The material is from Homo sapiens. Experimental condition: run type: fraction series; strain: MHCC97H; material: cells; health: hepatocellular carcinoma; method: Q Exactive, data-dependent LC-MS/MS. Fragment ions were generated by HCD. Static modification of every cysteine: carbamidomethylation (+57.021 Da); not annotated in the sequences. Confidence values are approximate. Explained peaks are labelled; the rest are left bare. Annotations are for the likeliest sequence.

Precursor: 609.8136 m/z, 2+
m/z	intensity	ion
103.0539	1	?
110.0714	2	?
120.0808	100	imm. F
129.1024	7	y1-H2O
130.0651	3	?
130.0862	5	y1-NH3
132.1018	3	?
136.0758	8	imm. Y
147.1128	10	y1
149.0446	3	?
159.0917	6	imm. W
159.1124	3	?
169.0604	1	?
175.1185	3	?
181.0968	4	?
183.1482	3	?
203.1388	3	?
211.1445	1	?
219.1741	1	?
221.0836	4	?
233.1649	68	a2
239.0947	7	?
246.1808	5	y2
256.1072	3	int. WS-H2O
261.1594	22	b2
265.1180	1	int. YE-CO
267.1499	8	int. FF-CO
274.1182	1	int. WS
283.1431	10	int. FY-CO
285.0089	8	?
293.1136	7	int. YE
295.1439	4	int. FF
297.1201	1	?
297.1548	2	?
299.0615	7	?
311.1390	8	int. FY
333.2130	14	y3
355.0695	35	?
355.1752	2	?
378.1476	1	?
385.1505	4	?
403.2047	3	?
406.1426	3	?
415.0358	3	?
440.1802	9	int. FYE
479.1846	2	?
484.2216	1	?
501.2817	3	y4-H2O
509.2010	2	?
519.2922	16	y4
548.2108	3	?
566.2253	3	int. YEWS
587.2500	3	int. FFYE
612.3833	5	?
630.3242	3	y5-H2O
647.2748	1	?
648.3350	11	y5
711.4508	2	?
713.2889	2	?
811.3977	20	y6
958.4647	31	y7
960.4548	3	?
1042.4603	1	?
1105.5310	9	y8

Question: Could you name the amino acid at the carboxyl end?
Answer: Lysine, K.

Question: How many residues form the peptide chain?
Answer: Residue count: 9.

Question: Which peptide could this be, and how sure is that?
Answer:
1. IFFYEWSVK: 99%

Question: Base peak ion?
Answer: The ion imm. F accounts for m/z 120.0808: the immonium ion of phenylalanine.

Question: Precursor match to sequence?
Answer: Against the calculated m/z of 609.8133, the error is +0.5 ppm.

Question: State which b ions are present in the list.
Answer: b2.

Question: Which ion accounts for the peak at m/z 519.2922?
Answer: The ion at m/z 519.2922 is y4, corresponding to the last 4 residues (WSVK), charge 1+.